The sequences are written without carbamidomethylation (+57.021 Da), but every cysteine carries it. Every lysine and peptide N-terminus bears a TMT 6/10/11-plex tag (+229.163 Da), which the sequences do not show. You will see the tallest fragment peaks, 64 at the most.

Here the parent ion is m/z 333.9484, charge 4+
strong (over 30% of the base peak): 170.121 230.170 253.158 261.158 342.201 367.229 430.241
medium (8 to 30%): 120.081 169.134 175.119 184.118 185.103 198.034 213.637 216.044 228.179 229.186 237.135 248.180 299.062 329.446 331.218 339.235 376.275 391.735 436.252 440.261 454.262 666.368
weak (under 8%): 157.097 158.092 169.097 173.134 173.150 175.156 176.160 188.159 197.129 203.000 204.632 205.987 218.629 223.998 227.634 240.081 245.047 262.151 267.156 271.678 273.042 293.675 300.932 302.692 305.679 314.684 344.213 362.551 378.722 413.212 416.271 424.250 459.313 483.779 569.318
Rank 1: HSPVPRPASR
ID confidence: 99%
Alternative assignments: -
Modifications: only the fixed ones
Calculated monoisotopic mass: 1331.7625 Da
Error: +1.5 ppm
Bonds covered: 8 of 9
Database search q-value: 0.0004
Protein's organism: Homo sapiens
Observed mass: 1331.764 Da
Order not shown by the fragments: P7-A8
Matched peaks: {"342.201": "y_6++", "230.170": "tag ion", "430.241": "y_4", "367.229": "b_1", "169.134": "int PV-CO", "391.735": "y_7++", "184.118": "b_1++", "440.261": "y_8++", "175.119": "y_1", "339.235": "a_1", "666.368": "y_6-NH3", "454.262": "b_2", "436.252": "b_2-H2O", "329.446": "p-H2O++++", "158.092": "y_1-NH3", "413.212": "y_4-NH3", "218.629": "b_2-H2O++", "569.318": "y_5-NH3", "293.675": "y_5++", "197.129": "int PV", "169.097": "int PA", "267.156": "b_3-H2O++", "262.151": "y_2", "227.634": "b_2++", "483.779": "y_9++"}

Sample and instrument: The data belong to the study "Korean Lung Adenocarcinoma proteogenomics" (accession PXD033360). Organism(s): Homo sapiens. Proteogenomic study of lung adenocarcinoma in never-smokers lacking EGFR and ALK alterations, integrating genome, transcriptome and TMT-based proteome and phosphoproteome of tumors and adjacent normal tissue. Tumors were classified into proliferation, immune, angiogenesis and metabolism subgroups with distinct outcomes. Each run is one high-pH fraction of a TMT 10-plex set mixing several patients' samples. Sample conditions: material: lung tissue; clinical group: never-smoker lung adenocarcinoma without EGFR or ALK alteration; extract: tryptic peptides, high-pH reversed-phase fraction, global proteome; fraction: 13. Proteolysis: trypsin. Spectra were recorded on Q Exactive using HCD fragmentation.